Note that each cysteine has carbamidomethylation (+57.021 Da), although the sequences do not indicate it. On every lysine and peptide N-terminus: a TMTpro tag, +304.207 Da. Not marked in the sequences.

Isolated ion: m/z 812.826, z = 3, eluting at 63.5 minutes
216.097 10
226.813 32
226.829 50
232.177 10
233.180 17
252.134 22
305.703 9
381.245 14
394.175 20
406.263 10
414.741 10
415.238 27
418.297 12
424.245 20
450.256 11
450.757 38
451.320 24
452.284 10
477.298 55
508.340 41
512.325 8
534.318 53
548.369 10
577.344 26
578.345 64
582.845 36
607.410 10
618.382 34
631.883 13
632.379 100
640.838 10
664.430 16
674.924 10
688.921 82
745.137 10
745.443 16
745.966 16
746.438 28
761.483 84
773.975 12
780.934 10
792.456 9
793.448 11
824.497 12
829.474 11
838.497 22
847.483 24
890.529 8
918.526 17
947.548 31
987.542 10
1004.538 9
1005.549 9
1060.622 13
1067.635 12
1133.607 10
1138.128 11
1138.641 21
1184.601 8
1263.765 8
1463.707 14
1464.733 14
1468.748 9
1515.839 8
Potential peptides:
1. TKN[Deamidated]NPVLIGEPGVGK 95%
Explained intensity: 45%; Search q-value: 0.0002; From protein: Chaperone protein ClpB (clpB, Q6MIV0); Position in protein: 194-208; Precursor neutral mass: 2435.456 Da; Residues whose order the peaks leave open: K2-N3
Fragment assignments: y(5)++ 381.245; b(1)+ 406.263; y(1)+ 451.320; b(3)++ 477.298; y(2)+ 508.340; b(4)++ 534.318; b(5)++ 582.845; y(3)+ 607.410; b(6)++ 632.379; y(4)+ 664.430; b(7)++ 688.921; y(5)+ 761.483; b(9)++ 773.975; b(10)++ 838.497; y(6)+ 890.529; y(7)+ 947.548; y(8)+ 1060.622; b(4)+ 1067.635; b(6)+ 1263.765

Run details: Peptides were produced with trypsin as the protease. Instrument: Orbitrap Fusion Lumos.